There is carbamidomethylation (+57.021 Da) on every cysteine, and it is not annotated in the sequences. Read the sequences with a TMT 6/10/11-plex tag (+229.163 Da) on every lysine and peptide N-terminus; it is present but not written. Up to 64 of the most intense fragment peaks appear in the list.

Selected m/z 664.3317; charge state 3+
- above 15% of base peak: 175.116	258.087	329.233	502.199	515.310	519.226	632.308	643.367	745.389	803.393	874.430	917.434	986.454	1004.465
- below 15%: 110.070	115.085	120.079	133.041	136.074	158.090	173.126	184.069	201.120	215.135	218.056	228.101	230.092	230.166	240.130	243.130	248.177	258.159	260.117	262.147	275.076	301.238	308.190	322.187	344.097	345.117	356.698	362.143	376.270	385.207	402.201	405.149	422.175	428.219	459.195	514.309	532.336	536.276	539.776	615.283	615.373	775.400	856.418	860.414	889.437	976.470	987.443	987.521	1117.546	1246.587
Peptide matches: {"VWQCGGSLEIIPCSR": "very high, 99%"}
PTMs: only the fixed ones; Calculated monoisotopic mass: 1989.9967 Da; Mass error: -11.8 ppm; Backbone bonds with an ion: 14 of 14; Protein match: Polypeptide N-acetylgalactosaminyltransferase 2 (Galnt2, Q6PB93); Protein's organism: Mus musculus; Precursor neutral mass: 1989.973 Da; Order not shown by the fragments: none
Fragment ions: 133.04 [imm C(cam)], 158.09 [y1-NH3+], 173.13 [int(SL-CO)], 175.12 [y1+], 201.12 [int(SL)], 215.14 [int(LE-CO)], 218.06 [int(CG)], 230.09 [int(PC-CO)], 230.17 [cleaved tag], 243.13 [int(LE)], 258.09 [int(PC)], 260.12 [y4++], 262.15 [y2+], 275.08 [int(CGG)], 301.24 [a1+], 329.23 [b1+], 345.12 [int(PCS)], 405.15 [y3-NH3+], 422.18 [y3+], 502.20 [y4-NH3+], 515.31 [b2+], 519.23 [y4+], 615.28 [y5-NH3+], 615.37 [a3+], 632.31 [y5+], 643.37 [b3+], 745.39 [y6+], 775.40 [a4+], 803.39 [b4+], 856.42 [y7-H2O+], 860.41 [b5+], 874.43 [y7+], 889.44 [a6+], 917.43 [b6+], 976.47 [a7+], 986.45 [b7-H2O+], 987.44 [b7-NH3+], 987.52 [y8+], 1004.47 [b7+], 1117.55 [b8+], 1246.59 [b9+]

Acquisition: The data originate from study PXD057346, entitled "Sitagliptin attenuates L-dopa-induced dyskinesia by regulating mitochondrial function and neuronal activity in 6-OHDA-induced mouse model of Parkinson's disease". The material is from Mus musculus. The sample: run type: fraction series; material: striatum; mixed conditions: vehicle + L-dopa and sitagliptin + L-dopa; fraction: fraction 11. Enzymatic digestion was performed using trypsin. Instrument = Orbitrap Exploris 240; fragmentation = HCD.